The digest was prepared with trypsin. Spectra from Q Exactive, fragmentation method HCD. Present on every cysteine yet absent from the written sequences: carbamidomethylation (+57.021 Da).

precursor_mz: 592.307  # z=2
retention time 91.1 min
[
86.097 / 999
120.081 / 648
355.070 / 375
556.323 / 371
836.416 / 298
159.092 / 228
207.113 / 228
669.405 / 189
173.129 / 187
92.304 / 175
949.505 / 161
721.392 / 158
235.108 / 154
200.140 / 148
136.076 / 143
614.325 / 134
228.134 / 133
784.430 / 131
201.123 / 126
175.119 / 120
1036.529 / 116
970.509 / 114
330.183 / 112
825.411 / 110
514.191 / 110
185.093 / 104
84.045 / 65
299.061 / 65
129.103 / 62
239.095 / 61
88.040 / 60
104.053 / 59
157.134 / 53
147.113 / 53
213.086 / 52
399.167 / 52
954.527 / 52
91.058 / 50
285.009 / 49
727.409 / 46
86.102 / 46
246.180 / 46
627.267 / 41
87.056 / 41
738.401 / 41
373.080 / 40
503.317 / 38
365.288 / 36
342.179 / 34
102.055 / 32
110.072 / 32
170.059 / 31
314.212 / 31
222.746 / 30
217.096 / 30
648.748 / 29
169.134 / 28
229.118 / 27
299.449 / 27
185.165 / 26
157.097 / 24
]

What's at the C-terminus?
K, lysine.

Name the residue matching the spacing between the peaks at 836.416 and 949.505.
The step is 113.089; leucine or isoleucine (L/I) has residue mass 113.084 and matches it.

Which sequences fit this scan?
  FSIDSMTGVVK: almost certain

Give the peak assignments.
- 86.097: imm. L/I
- 88.040: imm. D
- 104.053: imm. M
- 120.081: imm. F
- 129.103: y1-18
- 147.113: y1
- 157.097: GV internal
- 173.129: SI-28 internal
- 201.123: SI internal
- 207.113: a2
- 217.096: b2-18
- 229.118: ID internal
- 235.108: b2
- 246.180: y2
- 330.183: b3-18
- 503.317: y5
- 721.392: y7
- 836.416: y8
- 949.505: y9
- 1036.529: y10

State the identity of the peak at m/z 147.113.
The ion y1 gives the peak at m/z 147.113; it corresponds to the last residue (K), charge 1+.

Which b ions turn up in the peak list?
b2.

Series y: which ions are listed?
y1, y2, y5, y7, y8, y9 and y10.